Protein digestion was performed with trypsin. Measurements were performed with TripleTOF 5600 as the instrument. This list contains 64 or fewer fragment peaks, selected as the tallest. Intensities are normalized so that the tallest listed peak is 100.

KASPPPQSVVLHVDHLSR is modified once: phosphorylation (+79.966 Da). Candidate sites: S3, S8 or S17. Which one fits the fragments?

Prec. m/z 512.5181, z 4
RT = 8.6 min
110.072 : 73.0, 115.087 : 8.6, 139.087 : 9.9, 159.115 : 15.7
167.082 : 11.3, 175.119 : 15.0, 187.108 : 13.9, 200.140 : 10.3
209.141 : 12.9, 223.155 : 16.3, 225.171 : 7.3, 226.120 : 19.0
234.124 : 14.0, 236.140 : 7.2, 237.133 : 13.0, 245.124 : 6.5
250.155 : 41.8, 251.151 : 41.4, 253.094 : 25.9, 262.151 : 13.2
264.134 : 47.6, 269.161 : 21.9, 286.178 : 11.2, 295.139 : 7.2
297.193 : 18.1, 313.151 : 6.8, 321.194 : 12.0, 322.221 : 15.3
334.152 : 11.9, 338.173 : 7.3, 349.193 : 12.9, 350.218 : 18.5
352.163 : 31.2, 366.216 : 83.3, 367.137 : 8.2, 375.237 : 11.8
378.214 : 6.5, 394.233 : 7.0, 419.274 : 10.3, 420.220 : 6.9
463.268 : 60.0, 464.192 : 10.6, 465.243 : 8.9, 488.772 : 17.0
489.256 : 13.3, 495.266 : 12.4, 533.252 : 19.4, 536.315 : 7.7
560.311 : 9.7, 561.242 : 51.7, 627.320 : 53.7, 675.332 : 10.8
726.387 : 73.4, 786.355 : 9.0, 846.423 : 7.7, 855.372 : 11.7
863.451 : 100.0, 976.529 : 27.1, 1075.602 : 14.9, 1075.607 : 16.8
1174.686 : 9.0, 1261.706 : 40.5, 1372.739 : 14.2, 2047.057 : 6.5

What is seen for b4 at 464.192, b5 at 561.242 and y11 at 1261.706 fits S3 and does not fit S8. The observation of y5 at 627.320, y6 at 726.387 and y7 at 863.451 is consistent with S3 and inconsistent with S17. The modified site is S3, giving KAS(+79.97)PPPQSVVLHVDHLSR.

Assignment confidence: 99%
Peaks accounted for: y1 175.119, y2 262.151, y3 375.237, y5 627.320, y6 726.387, y7 863.451, y8 976.529, y8++ 488.772, y9 1075.602, y10 1174.686, y11 1261.706, b2 200.140, b3 367.137, b4 464.192, b5 561.242, b7 786.355, y2-NH3 245.124, y4-NH3 495.266, y7-NH3 846.423, y12-NH3 1372.739, b3-H3PO4 269.161, b4-H3PO4 366.216, b5-H3PO4 463.268, b6-H3PO4 560.311, b8-H2O 855.372, a5 533.252, prec 2047.057, internal-SV-CO 159.115, internal-SV 187.108, internal-HV-CO 209.141, internal-LH-CO 223.155, internal-PQ 226.120, internal-HV 237.133, internal-LH 251.151, internal-DH 253.094, internal-SVV 286.178, internal-PQS-H2O 295.139, internal-PQS 313.151, internal-VLH 350.218, internal-HVD 352.163, internal-LHVD 465.243, Imm-H 110.072